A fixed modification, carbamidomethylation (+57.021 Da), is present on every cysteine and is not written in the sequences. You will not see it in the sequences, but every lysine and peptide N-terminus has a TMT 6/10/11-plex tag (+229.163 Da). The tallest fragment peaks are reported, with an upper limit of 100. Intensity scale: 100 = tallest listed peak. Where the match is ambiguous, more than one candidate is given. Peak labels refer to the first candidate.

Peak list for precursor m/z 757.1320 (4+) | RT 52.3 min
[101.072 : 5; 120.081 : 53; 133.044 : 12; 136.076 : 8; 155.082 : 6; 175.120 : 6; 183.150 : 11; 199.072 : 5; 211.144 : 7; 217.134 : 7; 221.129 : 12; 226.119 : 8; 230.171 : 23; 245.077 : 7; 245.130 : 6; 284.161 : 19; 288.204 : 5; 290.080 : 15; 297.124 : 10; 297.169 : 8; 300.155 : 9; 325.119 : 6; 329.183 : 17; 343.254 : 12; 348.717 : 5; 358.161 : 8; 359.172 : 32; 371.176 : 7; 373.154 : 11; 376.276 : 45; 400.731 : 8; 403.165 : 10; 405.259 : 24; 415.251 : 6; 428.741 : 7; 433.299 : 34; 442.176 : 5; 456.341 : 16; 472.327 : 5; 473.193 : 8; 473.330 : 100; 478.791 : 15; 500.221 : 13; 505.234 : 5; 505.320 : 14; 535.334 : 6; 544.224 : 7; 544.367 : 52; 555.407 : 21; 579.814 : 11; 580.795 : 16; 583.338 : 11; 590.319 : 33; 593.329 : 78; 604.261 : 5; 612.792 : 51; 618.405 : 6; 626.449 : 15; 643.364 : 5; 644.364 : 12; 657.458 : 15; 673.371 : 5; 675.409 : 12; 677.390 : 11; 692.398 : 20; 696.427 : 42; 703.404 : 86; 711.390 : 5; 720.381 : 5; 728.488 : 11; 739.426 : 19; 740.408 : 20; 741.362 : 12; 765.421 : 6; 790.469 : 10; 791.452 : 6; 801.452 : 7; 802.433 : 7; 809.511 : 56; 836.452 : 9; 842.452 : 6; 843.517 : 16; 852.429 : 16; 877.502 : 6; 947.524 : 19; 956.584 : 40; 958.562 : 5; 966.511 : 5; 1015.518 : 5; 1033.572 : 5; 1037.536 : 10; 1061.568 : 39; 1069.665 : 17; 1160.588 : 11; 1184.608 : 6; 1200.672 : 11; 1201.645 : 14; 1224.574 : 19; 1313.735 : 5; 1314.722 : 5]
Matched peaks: 376.276 -> y1; 433.299 -> y2; 593.329 -> y3; 297.169 -> y3(2+); 692.398 -> y4; 852.429 -> y5; 1224.574 -> y9; 612.792 -> y9(2+); 590.319 -> b3; 703.404 -> b4; 947.524 -> b6; 1061.568 -> b7; 580.795 -> y9-CH4SO(2+); 675.409 -> a4; 1033.572 -> a7; 226.119 -> int. PGA; 359.172 -> int. PFN; 371.176 -> int. CIP; 373.154 -> int. PGAM(ox); 403.165 -> int. LCE; 500.221 -> int. PLCE; 741.362 -> int. PLCELQ; 101.072 -> imm(Q); 120.081 -> imm(F); 133.044 -> imm(C(cam)); 230.171 -> cleaved tag
Interpretation: SLCIPFNPLCELQPGAM(ox)CVCGK
Confidence: 90%
Calculated mass: 3024.4769 Da
Precursor mass error: +7.3 ppm
Bond coverage: 10 of 21
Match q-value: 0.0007
Precursor neutral mass: 3024.499 Da
Further peaks fit a co-eluting peptide: NAPAIIFIDELDAIAPK [z=3] - 415.251 -> b2; 473.330 -> y2; 544.367 -> y3; 583.338 -> b4; 696.427 -> b5; 728.488 -> y5; 809.511 -> b6; 843.517 -> y6; 956.584 -> b7; 1069.665 -> b8; 1200.672 -> y9; 1313.735 -> b10

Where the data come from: The sample was obtained from Rattus norvegicus. Sample conditions: material: adenohypophysis; multiplexed conditions: negative control and GnRH (gonadorelin) treated. The digesting enzyme was trypsin. The measurements used Q Exactive HF as the mass spectrometer and HCD for fragmentation.